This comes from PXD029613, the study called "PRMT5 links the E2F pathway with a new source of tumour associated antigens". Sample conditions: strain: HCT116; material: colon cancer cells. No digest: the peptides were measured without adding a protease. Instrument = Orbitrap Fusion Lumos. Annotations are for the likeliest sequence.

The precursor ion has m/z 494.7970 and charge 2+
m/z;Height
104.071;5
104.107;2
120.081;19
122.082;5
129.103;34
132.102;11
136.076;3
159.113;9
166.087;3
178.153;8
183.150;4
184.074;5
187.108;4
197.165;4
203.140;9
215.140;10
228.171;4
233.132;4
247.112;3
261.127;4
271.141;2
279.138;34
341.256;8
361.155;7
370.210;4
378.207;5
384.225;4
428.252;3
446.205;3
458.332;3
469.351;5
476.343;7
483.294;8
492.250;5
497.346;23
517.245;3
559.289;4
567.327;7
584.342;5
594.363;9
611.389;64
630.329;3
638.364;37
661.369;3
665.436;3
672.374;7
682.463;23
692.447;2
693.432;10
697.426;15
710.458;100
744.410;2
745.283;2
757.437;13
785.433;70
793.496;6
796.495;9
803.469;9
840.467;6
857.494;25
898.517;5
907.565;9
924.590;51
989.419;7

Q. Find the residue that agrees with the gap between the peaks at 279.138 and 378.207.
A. The step is 99.069; valine (V) has residue mass 99.068 and matches it.

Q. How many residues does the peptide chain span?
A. 9 residues.

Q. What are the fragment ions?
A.
ion	m/z
y1	132.102
y2-CH4SO	215.140
b2	228.171
y2-H2O	261.127
internal GVN	271.141
y2	279.138
b3	341.256
internal NVM[+15.9949]	361.155
internal GVNV	370.210
y3	378.207
internal LGVN	384.225
y4-CH4SO	428.252
a5	469.351
y4	492.250
b5	497.346
y6-CH4SO	584.342
b6-NH3	594.363
b6	611.389
a7	682.463
b7-H2O	692.447
b7-NH3	693.432
y7-CH4SO	697.426
b7	710.458
b8-CH4SO	793.496
y8-CH4SO	796.495
b8-NH3	840.467
b8	857.494

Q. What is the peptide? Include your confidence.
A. {"KVLGVNVM[+15.9949]L": "99%"}

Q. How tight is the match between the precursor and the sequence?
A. Since the calculated m/z is 494.7966, the error works out to +0.8 ppm.

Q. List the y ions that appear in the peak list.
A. y1, y2, y3 and y4.